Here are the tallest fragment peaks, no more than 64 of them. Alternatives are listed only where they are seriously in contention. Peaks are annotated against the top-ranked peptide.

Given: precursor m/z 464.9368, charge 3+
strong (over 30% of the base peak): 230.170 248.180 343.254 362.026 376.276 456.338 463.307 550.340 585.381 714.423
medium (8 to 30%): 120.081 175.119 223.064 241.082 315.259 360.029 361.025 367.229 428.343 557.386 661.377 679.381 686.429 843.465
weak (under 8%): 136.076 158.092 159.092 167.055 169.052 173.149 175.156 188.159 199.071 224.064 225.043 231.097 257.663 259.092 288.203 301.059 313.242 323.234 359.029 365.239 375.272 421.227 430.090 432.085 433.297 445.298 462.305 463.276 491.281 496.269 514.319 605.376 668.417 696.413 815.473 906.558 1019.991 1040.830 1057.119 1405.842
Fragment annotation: y1 (376.276), y2 (463.307), y3 (550.340), y4 (679.381), b1 (343.254), b2 (456.338), b3 (585.381), b4 (714.423), b5 (843.465), y2-18 (445.298), y4-18 (661.377), b4-18 (696.413), a1 (315.259), a2 (428.343), a3 (557.386), a4 (686.429), a5 (815.473), EE-28 internal (231.097), EE-18 internal (241.082), EE internal (259.092), cleaved tag (230.170)
Matches:
1) (tmt)-LLEEESSK(tmt)	0.99
Modifications: a TMT 6/10/11-plex tag on the N-terminus and a TMT 6/10/11-plex tag on K8
Molecular formula: C55[13C]8H107N11[15N]2O21
Calculated monoisotopic mass: 1391.7914 Da
Mass error: -2.0 ppm
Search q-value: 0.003
Source protein: Switch-associated protein 70 (SWAP70, Q9UH65)
Taxon: Homo sapiens

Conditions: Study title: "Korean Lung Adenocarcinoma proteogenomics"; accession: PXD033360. Taxonomy: Homo sapiens. Enzyme used for proteolysis: trypsin. Setup: Q Exactive, HCD.